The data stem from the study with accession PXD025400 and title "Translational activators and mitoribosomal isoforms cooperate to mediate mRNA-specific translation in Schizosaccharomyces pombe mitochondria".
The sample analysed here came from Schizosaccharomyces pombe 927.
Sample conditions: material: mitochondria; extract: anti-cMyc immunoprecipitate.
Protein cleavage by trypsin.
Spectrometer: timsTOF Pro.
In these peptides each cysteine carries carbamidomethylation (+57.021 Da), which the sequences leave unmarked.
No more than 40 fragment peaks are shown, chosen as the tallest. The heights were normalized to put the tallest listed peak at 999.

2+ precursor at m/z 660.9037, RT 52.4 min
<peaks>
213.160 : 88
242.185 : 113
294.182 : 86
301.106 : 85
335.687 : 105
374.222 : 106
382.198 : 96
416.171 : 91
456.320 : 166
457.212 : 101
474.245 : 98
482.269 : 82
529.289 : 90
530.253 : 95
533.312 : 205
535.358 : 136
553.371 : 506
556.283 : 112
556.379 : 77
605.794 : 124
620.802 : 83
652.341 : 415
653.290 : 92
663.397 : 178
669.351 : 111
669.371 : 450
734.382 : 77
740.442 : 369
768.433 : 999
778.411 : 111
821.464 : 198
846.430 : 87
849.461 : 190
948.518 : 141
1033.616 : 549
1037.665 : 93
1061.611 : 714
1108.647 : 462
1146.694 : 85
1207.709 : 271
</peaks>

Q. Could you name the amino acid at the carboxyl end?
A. K, lysine.

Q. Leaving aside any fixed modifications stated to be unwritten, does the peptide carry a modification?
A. No, none.

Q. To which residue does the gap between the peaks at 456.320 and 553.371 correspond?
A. The peaks are 97.051 apart, matching proline (P) with residue mass 97.053.

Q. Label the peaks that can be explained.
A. 456.320 (y4), 553.371 (y5), 1108.647 (y10), 1207.709 (y11), 213.160 (b2), 669.371 (b6), 768.433 (b7), 1061.611 (b10), 242.185 (y2-H2O), 652.341 (b6-NH3), 740.442 (a7), 1033.616 (a10), 294.182 (int VPP), 457.212 (int ADNR)

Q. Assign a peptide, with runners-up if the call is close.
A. LVADNRVPPVIK (high, 99%)

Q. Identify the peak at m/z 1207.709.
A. m/z 1207.709 is identified as y11, representing the last 11 residues (VADNRVPPVIK), charge 1+.

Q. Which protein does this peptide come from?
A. Tetra-spanning protein 1 (tts1, Q9Y7Z5), residues 231 to 242.

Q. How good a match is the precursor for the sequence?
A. From the calculated m/z, 660.9035, an error of +0.2 ppm follows.

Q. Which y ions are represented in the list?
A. y4, y5, y10 and y11.